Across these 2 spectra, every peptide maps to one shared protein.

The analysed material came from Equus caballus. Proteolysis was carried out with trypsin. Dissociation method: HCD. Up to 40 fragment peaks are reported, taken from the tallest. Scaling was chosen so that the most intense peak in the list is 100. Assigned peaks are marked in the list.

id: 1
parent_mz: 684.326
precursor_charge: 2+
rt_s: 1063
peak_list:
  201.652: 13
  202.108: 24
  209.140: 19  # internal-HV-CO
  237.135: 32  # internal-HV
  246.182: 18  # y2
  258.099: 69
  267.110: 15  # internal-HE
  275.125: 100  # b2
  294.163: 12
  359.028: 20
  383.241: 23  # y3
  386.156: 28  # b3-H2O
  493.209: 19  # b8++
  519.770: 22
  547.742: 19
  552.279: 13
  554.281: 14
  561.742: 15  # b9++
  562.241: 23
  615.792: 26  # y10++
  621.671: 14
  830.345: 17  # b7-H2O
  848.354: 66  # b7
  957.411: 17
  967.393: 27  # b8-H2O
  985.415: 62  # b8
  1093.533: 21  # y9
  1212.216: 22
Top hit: HHEDEISHHVK
Certainty: 98%

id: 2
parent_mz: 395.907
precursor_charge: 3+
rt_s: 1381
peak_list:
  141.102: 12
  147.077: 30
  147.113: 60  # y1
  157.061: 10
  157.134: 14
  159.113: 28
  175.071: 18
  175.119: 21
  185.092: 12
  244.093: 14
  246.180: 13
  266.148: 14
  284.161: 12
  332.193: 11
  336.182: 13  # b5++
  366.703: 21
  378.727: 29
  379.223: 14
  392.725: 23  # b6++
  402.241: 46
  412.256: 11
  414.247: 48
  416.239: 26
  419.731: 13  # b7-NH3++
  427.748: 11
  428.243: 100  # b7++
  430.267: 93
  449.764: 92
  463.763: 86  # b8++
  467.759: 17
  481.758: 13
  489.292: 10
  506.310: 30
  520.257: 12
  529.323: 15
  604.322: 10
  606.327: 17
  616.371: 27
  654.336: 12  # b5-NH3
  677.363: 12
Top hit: RTREQLAALK
Certainty: 99%

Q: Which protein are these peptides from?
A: ATPase inhibitor, mitochondrial (ATP5IF1, F6ZXT0).

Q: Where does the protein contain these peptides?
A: RTREQLAALK (62-71), HHEDEISHHVK (73-83).

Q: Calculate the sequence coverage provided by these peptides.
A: 19%, that is 21 of 108 residues.